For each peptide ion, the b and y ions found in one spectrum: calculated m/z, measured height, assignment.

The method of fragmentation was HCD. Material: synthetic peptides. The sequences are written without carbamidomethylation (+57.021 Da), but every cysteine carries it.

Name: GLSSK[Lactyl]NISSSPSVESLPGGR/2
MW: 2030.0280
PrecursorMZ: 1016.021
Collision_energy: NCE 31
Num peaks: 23
171.1128 38 b2
175.1190 190 y1
232.1404 16 y2
258.1448 77 b3
289.1619 58 y3
345.1768 21 b4
386.2146 999 y4
499.2987 128 y5
545.2930 32 b5
586.3307 109 y6
715.3734 163 y7
772.4199 84 b7
859.4520 7 b8
900.4547 5 b18++
901.4738 11 y9
998.5266 497 y10
1033.5160 10 b10
1085.5586 130 y11
1259.6227 331 y13
1445.7118 14 b14
1486.7496 78 y15
1532.7439 8 b15
1645.8279 26 b16

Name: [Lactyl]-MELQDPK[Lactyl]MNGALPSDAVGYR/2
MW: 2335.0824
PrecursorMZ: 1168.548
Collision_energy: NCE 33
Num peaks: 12
175.1190 158 y1
338.1823 52 y2
395.2037 235 y3
494.2722 50 y4
565.3093 348 y5
680.3362 44 y6
767.3682 35 y7
864.4210 999 y8
977.5051 136 y9
1048.5422 77 y10
1105.5636 161 y11
1219.6066 157 y12

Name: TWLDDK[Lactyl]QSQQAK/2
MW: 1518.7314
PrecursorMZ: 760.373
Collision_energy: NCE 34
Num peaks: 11
147.1128 184 y1
218.1499 131 y2
288.1343 999 b2
346.2085 131 y3
474.2671 71 y4
561.2991 432 y5
689.3577 91 y6
889.4738 214 y7
1004.5007 188 y8
1119.5277 707 y9
1232.6117 680 y10

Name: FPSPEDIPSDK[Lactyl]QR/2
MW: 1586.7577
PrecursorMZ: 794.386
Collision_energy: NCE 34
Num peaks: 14
175.1190 411 y1
245.1284 201 b2
332.1605 105 b3
503.2936 87 y3
628.8095 146 y10++
673.2828 63 b6
705.3526 76 y5
786.3668 53 b7
802.4053 999 y6
915.4894 252 y7
1030.5164 179 y8
1159.5590 137 y9
1256.6117 408 y10
1343.6438 275 y11

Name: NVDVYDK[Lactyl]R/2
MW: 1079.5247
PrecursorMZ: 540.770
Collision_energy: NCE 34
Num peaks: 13
175.1190 174 y1
214.1186 209 b2
327.1663 11 y4++
329.1456 123 b3
375.2350 564 y2
376.7005 9 y5++
428.2140 11 b4
434.2140 16 y6++
490.2620 107 y3
653.3253 268 y4
752.3937 275 y5
867.4207 999 y6
966.4891 11 y7

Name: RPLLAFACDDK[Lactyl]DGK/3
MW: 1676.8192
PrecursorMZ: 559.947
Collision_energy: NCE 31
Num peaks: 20
147.1128 215 y1
204.1343 195 y2
254.1611 23 b2
276.1868 78 b5++
317.6558 11 y5++
319.1612 149 y3
349.7210 93 b6++
367.2452 55 b3
375.1692 19 y6++
385.2396 46 b7++
480.3293 225 b4
519.2773 206 y4
522.7684 10 b9++
551.3664 999 b5
564.2373 7 y9++
634.3043 272 y5
698.4348 619 b6
749.3312 396 y6
769.4719 292 b7
909.3618 9 y7

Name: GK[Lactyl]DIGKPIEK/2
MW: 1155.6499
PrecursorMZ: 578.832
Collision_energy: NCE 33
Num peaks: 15
147.1128 393 y1
258.1448 891 b2
276.1554 196 y2
373.1718 960 b3
450.2635 77 y8++
486.2558 49 b4
486.2922 999 y4
543.2773 52 b5
550.3215 114 y9++
614.3872 82 y5
671.4086 655 y6
784.4927 366 y7
881.5091 112 b8
899.5197 899 y8
1010.5517 86 b9

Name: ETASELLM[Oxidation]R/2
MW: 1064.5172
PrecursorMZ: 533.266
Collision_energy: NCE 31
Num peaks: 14
175.1190 821 y1
231.0975 404 b2
302.1347 68 b3
322.1544 540 y2
382.7022 43 y6++
389.1667 39 b4
418.2207 51 y7++
435.2384 648 y3
468.7446 25 y8++
548.3225 725 y4
677.3651 999 y5
764.3971 853 y6
835.4342 651 y7
936.4819 70 y8

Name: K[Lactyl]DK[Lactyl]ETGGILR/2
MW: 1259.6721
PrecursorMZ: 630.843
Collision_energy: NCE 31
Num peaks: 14
175.1190 999 y1
288.2030 284 y2
316.1503 567 b2
458.3085 168 y4
473.2718 48 y8++
487.2455 25 b8++
515.3300 308 y5
516.2664 594 b3
616.3777 629 y6
645.3090 54 b4
745.4203 647 y7
803.3781 17 b6
945.5364 802 y8
1060.5634 595 y9

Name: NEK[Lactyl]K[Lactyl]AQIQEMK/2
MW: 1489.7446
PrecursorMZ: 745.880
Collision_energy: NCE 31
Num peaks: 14
147.1128 501 y1
244.0928 164 b2
278.1533 157 y2
407.1959 277 y3
444.2089 636 b3
535.2545 223 y4
644.3250 110 b4
648.3385 172 y5
776.3971 97 y6
843.4207 51 b6
847.4342 999 y7
956.5048 48 b7
1047.5503 598 y8
1247.6664 265 y9

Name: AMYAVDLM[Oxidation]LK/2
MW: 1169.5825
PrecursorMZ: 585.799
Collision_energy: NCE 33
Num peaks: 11
147.1128 202 y1
203.0849 756 b2
260.1969 156 y2
366.1482 519 b3
407.2323 293 y3
437.1853 112 b4
520.3163 431 y4
635.3433 659 y5
734.4117 959 y6
805.4488 999 y7
968.5121 739 y8